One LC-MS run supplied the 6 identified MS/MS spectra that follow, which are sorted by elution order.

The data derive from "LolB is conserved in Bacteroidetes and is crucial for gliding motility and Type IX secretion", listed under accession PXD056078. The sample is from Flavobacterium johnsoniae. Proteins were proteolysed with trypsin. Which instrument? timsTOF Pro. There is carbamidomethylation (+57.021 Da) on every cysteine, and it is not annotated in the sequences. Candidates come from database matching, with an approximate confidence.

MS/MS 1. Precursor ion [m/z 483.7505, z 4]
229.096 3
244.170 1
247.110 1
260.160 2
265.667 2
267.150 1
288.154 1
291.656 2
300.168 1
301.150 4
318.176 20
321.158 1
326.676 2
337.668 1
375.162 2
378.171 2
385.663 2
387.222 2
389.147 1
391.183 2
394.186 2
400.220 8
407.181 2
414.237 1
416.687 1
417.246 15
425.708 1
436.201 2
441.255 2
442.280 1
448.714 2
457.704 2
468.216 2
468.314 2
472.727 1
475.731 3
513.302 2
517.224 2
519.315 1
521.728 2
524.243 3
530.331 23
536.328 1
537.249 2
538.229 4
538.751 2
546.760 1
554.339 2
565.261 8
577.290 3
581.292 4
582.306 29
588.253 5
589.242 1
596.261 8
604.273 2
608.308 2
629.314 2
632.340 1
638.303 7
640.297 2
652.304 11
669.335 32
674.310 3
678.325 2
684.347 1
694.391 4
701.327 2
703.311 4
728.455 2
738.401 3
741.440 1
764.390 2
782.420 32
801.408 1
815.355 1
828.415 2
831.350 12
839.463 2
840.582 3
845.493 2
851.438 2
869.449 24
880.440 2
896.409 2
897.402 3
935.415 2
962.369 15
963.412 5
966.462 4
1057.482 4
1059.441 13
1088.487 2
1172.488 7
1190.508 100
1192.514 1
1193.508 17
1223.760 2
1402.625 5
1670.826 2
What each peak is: 265.667: y5++; 300.168: y3-H2O; 301.150: y3-NH3; 318.176: y3; 400.220: y4-NH3; 407.181: b6-H2O++; 417.246: y4; 468.216: b11+++; 513.302: y5-NH3; 530.331: y5; 537.249: int. NRHE; 565.261: b4; 652.304: b10++; 831.350: b6; 1057.482: b8-H2O; 1172.488: b9-H2O; 1190.508: b9
Top candidate: MYNRHEMLDIVIVNGK
Confidence: 0.90
Close rivals: -
Mods: none
Theoretical neutral mass: 1930.9757 Da
Backbone bonds with an ion: 7 of 15
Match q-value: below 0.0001
Taxon: Flavobacterium johnsoniae

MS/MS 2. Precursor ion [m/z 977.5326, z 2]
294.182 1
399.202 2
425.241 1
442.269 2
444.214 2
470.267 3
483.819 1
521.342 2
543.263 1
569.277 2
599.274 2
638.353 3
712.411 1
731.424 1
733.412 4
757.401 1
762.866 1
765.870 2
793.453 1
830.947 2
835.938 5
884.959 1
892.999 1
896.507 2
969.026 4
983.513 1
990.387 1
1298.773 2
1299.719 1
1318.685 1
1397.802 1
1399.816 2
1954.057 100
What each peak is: 294.182: y2; 470.267: b5; 521.342: y4; 638.353: b7-H2O; 733.412: y6; 757.401: b8; 830.947: b16++; 835.938: y15++; 969.026: precursor-NH3++; 983.513: y8; 1318.685: b13; 1954.057: precursor
Top candidate: LGIDASVTTLSYPDKVFK
Confidence: 0.90
Close rivals: -
Mods: none
Theoretical neutral mass: 1953.0459 Da
Backbone bonds with an ion: 8 of 17
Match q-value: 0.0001
Taxon: Flavobacterium johnsoniae

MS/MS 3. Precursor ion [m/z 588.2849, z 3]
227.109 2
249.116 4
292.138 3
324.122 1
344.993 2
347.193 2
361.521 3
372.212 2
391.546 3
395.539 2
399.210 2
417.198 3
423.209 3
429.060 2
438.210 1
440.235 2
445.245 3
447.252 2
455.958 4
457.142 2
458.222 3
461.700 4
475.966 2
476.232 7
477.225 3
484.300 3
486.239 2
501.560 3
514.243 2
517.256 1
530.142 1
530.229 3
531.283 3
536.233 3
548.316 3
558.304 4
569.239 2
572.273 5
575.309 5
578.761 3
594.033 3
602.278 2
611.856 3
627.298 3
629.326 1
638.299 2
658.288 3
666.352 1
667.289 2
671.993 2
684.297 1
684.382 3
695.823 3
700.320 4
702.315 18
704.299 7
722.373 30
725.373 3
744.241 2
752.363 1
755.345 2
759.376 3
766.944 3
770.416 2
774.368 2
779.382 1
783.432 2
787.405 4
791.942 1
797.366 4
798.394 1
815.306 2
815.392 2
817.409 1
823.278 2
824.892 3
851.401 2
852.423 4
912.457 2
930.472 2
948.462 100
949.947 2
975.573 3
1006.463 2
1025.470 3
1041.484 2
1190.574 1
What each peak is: 347.193: y3; 399.210: b4; 417.198: y7-H2O++; 458.222: y4-H2O; 476.232: y4; 486.239: b5; 531.283: y9++; 575.309: y5; 684.297: b7-H2O; 702.315: b7; 722.373: y6; 779.382: y14-NH3++; 787.405: a8; 815.392: b8; 851.401: y7; 912.457: b9; 930.472: y8-H2O; 948.462: y8; 1041.484: b10
Top candidate: MGPISTDLPEFVEAEK
Confidence: 0.90
Close rivals: -
Mods: none
Theoretical neutral mass: 1761.8495 Da
Backbone bonds with an ion: 9 of 15
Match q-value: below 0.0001
Taxon: Flavobacterium johnsoniae

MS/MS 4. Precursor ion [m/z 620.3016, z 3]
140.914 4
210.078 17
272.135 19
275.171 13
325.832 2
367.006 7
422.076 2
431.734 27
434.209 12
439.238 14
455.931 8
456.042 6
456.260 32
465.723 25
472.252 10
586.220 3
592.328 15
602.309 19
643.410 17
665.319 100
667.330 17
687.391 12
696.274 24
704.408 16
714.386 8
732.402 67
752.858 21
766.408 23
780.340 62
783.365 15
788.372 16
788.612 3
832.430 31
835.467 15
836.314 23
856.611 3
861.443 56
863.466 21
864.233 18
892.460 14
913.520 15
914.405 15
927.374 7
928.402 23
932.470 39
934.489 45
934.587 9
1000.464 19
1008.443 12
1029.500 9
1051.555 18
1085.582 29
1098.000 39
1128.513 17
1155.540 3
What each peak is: 439.238: b4-NH3; 456.260: b4; 665.319: y5; 704.408: a6; 714.386: b6-H2O; 732.402: b6; 780.340: y6; 861.443: b7; 932.470: b8
Top candidate: RVAEYLEAFDVERDF
Confidence: 0.90
Close rivals: -
Mods: none
Theoretical neutral mass: 1857.8897 Da
Backbone bonds with an ion: 6 of 14
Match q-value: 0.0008
Taxon: Flavobacterium johnsoniae

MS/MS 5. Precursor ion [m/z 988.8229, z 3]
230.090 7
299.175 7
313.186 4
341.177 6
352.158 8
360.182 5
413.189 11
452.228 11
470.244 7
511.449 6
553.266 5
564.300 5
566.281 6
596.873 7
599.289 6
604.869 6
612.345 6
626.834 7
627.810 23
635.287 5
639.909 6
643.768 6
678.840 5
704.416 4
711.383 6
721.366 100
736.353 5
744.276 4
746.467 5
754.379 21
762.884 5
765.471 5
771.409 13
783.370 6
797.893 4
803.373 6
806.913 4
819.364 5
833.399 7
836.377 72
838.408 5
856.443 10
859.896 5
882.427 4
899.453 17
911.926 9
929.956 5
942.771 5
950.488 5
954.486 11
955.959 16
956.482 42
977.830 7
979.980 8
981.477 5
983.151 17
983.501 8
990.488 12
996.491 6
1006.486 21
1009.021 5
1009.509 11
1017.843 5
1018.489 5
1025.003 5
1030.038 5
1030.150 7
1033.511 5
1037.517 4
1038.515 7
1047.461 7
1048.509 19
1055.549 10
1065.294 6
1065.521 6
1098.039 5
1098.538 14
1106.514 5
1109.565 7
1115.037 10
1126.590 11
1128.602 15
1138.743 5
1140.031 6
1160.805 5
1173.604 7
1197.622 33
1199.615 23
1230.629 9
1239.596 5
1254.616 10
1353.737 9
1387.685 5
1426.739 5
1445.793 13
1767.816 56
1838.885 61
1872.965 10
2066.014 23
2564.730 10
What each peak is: 452.228: y3; 553.266: y4; 627.810: y11++; 721.366: y6; 754.379: b8-NH3; 771.409: b8; 819.364: y7-NH3; 836.377: y7; 882.427: b9-NH3; 899.453: b9; 956.482: b10; 983.151: precursor-NH3+++; 996.491: y18-NH3++; 1006.486: y9; 1025.003: y19-NH3++; 1033.511: y19++; 1037.517: b11-H2O; 1038.515: b11-NH3; 1055.549: b11; 1109.565: b12-NH3; 1126.590: b12; 1197.622: b13; 1239.596: y23++; 1254.616: y11; 1767.816: y15; 1838.885: y16; 2066.014: y19
Top candidate: GTTQVGNIQGVAAPEWTFTGLDPATNYR
Confidence: 0.90
Close rivals: -
Mods: none
Theoretical neutral mass: 2963.4413 Da
Backbone bonds with an ion: 13 of 27
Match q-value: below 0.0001
Taxon: Flavobacterium johnsoniae

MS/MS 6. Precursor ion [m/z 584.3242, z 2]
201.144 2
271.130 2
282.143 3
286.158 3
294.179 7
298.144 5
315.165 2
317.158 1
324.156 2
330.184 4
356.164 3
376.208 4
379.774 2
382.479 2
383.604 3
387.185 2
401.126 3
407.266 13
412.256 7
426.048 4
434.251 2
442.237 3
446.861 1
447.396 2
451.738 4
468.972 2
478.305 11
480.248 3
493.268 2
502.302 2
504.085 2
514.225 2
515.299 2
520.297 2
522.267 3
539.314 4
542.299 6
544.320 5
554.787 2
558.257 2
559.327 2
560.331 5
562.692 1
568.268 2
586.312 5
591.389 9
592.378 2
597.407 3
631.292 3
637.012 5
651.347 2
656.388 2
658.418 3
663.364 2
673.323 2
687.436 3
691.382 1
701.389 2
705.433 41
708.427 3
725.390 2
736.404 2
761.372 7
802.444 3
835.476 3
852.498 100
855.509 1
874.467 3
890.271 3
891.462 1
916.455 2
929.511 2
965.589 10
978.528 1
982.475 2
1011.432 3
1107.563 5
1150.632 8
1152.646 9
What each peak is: 294.179: y2; 407.266: y3; 478.305: y4; 591.389: y5; 673.323: b6-NH3; 761.372: b7; 874.467: b8
Top candidate: AFQETIAIFK
Confidence: 0.90
Close rivals: -
Mods: none
Theoretical neutral mass: 1166.6336 Da
Backbone bonds with an ion: 4 of 9
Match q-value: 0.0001
Taxon: Flavobacterium johnsoniae